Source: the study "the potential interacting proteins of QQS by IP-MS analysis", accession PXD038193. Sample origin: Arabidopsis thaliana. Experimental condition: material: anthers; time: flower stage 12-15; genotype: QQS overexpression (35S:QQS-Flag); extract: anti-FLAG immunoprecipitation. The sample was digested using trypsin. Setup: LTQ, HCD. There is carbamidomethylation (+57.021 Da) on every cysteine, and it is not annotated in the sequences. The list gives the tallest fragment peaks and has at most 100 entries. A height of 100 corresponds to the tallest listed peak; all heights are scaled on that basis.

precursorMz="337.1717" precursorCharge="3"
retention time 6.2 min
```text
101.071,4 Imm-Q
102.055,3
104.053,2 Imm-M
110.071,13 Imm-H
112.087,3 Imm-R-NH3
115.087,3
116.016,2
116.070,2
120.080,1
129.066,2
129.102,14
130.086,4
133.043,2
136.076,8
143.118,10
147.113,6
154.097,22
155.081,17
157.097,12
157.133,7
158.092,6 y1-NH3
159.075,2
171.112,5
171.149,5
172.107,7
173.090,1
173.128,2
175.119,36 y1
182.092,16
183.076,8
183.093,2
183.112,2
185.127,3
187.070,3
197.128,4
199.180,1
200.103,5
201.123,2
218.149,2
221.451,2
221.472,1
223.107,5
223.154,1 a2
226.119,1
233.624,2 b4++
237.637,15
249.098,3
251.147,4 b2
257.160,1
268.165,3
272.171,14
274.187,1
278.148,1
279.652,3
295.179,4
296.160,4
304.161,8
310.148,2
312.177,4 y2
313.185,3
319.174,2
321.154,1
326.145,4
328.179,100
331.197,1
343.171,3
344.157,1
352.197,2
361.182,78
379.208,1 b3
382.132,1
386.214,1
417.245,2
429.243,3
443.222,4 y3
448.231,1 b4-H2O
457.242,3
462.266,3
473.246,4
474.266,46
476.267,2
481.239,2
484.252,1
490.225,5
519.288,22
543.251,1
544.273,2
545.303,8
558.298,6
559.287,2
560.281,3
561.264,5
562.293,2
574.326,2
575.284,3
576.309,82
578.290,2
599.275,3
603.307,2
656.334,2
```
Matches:
* HLQSTMHR (0.90)
Modified residues: none
Elemental formula: C41H68N16O12S
Precursor error: +0.9 ppm
Bond coverage: 6 of 7
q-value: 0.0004
Measured neutral mass: 1008.493 Da
Residues whose order the peaks leave open: H1-L2